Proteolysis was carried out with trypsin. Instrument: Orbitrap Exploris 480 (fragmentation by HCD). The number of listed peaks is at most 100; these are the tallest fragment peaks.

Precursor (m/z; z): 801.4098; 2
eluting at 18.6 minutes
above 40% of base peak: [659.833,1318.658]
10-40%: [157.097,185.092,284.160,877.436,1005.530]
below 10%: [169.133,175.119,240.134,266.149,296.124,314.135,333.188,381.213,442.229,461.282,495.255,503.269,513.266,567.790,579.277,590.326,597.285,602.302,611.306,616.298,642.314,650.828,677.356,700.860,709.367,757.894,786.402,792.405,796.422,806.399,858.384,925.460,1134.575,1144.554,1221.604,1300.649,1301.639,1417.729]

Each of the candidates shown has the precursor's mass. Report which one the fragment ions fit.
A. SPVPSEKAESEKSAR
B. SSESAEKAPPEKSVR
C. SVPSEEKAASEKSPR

Choose A, SPVPSEKAESEKSAR. b and y ion matches: 24 for A, 2 for B and 5 for C.

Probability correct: 99%
Labelled peaks: {"659.83": "y12^2", "1318.66": "y12", "185.09": "b2", "877.44": "y8", "157.10": "a2", "284.16": "b3", "1005.53": "y9", "709.37": "y13^2", "792.41": "prec-H2O^2", "1221.60": "y11", "806.40": "y7", "650.83": "y12-H2O^2", "677.36": "y6", "1417.73": "y13", "266.15": "b3-H2O", "611.31": "y11^2", "1134.58": "y10", "442.23": "int(PSEK)", "461.28": "y4", "567.79": "y10^2", "175.12": "y1", "1301.64": "y12-NH3", "314.14": "int(PSE)", "757.89": "y14^2", "296.12": "int(PSE-H2O)", "333.19": "y3", "597.29": "b6", "1300.65": "y12-H2O", "503.27": "y9^2", "381.21": "b4", "513.27": "int(PSEKA)", "590.33": "y5", "579.28": "b6-H2O", "796.42": "b8", "602.30": "y11-H2O^2", "700.86": "y13-NH3^2", "925.46": "b9"}